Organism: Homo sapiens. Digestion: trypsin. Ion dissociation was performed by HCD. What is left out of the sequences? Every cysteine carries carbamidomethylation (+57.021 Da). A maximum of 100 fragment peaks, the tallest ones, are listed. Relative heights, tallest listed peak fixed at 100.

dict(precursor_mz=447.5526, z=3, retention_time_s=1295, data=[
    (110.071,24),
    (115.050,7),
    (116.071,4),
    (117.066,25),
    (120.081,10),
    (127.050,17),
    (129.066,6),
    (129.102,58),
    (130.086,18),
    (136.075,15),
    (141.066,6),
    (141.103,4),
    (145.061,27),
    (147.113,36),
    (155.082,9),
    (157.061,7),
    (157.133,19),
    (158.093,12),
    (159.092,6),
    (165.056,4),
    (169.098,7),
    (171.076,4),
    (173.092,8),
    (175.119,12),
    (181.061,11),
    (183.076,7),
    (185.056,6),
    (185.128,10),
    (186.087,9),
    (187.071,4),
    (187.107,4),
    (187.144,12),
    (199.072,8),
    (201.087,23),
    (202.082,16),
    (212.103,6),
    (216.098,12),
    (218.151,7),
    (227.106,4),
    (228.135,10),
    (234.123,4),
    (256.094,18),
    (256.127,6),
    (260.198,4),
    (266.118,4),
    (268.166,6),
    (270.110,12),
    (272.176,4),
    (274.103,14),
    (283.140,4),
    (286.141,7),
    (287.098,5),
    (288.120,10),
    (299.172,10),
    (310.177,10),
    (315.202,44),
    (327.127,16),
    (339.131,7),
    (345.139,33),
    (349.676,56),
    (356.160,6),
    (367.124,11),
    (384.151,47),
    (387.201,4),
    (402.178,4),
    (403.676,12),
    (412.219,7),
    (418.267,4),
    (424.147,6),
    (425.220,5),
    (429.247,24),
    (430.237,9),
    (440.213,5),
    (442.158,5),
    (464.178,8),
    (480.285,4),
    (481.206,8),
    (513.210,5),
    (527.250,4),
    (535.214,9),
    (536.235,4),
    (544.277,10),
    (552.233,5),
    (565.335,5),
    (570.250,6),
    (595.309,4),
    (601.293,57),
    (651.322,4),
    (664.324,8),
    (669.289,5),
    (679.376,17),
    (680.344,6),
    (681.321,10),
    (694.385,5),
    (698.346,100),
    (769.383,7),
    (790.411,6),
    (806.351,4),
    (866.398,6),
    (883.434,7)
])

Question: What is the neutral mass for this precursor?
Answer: That works out to 1339.636 Da: (m/z − 1.00728) × 3.

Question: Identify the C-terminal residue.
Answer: The residue is lysine (K).

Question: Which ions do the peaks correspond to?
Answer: a2 = 117.07, b2-H2O = 127.05, y1-H2O = 129.10, y1-NH3 = 130.09, internal AP-CO = 141.10, b2 = 145.06, y1 = 147.11, internal PG = 155.08, internal AI-CO = 157.13, internal NA-CO = 158.09, internal AP = 169.10, internal EA-CO = 173.09, internal EA-H2O = 183.08, internal AI = 185.13, internal NA = 186.09, internal EA = 201.09, internal NP = 212.10, y2 = 218.15, internal IN = 228.14, b3-H2O = 256.09, internal PGD = 270.11, b3 = 274.10, internal NAP = 283.14, internal GDN = 287.10, internal SEA = 288.12, internal AIN = 299.17, y3 = 315.20, b4-H2O = 327.13, b4 = 345.14, y7^2 = 349.68, internal PGDN = 384.15, y4-NH3 = 412.22, y4 = 429.25, b5-H2O = 440.21, internal PGDNP = 481.21, y5-NH3 = 527.25, y5 = 544.28, y6 = 601.29, y7-NH3 = 681.32, y7 = 698.35, y8 = 769.38, y9-NH3 = 866.40

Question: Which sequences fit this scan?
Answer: GSEAINAPGDNPAK
Posterior probability: 99%

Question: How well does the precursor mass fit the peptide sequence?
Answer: Calculation gives m/z 447.5529, hence an error of -0.6 ppm.

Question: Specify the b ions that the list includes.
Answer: b2, b3 and b4.

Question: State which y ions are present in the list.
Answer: y1, y2, y3, y4, y5, y6, y7 and y8.

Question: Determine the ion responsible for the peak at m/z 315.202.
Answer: That peak, m/z 315.202, is y3: the last 3 residues (PAK), charge 1+.